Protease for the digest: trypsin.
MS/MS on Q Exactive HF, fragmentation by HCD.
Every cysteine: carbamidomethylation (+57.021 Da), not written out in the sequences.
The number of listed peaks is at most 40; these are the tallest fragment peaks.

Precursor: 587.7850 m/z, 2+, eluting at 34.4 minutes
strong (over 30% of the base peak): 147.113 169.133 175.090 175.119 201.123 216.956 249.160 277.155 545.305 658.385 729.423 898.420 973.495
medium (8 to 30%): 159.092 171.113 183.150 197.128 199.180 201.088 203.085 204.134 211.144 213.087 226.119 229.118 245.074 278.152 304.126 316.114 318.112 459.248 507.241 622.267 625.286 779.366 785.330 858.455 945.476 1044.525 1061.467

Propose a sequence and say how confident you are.
IYLYDTSDGK
Probability: 99%
Other contenders: none

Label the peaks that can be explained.
147.113 (y1); 204.134 (y2); 249.160 (a2); 277.155 (b2); 507.241 (y5); 622.267 (y6); 785.330 (y7); 898.420 (y8)